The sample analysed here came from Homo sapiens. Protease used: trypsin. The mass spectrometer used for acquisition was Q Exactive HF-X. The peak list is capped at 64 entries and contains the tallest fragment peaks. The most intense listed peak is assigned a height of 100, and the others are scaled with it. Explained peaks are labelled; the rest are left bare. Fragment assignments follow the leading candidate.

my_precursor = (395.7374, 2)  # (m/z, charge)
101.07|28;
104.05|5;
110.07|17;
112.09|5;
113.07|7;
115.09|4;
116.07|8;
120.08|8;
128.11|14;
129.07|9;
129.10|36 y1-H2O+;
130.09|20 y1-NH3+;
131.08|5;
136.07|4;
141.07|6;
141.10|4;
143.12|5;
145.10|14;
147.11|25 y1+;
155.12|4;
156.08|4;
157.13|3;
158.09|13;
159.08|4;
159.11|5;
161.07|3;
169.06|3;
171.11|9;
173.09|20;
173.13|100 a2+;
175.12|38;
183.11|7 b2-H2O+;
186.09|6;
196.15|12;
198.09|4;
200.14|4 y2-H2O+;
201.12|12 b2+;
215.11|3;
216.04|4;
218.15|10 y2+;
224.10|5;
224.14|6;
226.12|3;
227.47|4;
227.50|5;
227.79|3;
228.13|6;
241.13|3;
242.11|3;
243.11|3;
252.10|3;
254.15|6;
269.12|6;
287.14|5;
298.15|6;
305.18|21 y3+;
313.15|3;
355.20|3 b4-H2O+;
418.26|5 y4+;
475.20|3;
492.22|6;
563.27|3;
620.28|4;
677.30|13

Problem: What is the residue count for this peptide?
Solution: A total of 8 residues.

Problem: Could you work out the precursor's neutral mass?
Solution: 789.460 Da, which is the difference m/z − 1.00728 multiplied by 2.

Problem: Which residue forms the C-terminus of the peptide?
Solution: Lysine (K)

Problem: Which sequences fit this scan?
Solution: TVTAISAK
Confidence in the match: 99%